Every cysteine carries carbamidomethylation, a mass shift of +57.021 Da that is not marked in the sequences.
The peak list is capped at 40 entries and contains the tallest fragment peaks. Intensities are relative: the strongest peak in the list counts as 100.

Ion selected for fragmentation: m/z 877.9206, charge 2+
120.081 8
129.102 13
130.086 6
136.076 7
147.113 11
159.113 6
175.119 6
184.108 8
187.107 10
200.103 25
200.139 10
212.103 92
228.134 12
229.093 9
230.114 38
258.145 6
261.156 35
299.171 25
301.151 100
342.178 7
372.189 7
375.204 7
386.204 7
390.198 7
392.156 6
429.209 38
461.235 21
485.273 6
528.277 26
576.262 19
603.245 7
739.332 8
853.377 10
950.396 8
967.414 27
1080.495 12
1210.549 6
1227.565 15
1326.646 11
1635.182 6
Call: (+43.01)-SVAQVFLNNYDAENK
Confidence: secure
Precursor mass error: -0.3 ppm; Intensity explained: 88%; Bonds covered: 13 of 14; Protein match: Myeloblastin (PRTN3, P24158); Protein positions: 101-115; Organism: Homo sapiens; Measured neutral mass: 1753.827 Da
Annotated peaks: 120.08 immonium F | 129.10 y1-H2O | 130.09 y1-NH3 | 136.08 immonium Y | 147.11 y1 | 200.10 AQ internal | 200.14 QV-CO internal | 212.10 b2-H2O | 228.13 QV internal | 229.09 NN internal | 230.11 b2 | 261.16 y2 | 299.17 VAQ internal | 301.15 b3 | 342.18 LNN internal | 372.19 y3-H2O | 375.20 QVF internal | 390.20 y3 | 392.16 NNY internal | 429.21 b4 | 461.24 y4 | 528.28 b5 | 576.26 y5 | 739.33 y6 | 853.38 y7 | 967.41 y8 | 1080.50 y9 | 1210.55 y10-NH3 | 1227.57 y10

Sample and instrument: Derived from Homo sapiens. Sample details: clinical group: histologically normal; time: adult; material: monocytes; extract: basic reversed-phase peptide fractionation; method: basic reversed-phase fractionation, LTQ Orbitrap Elite; fraction: 26. Fragmentation | HCD.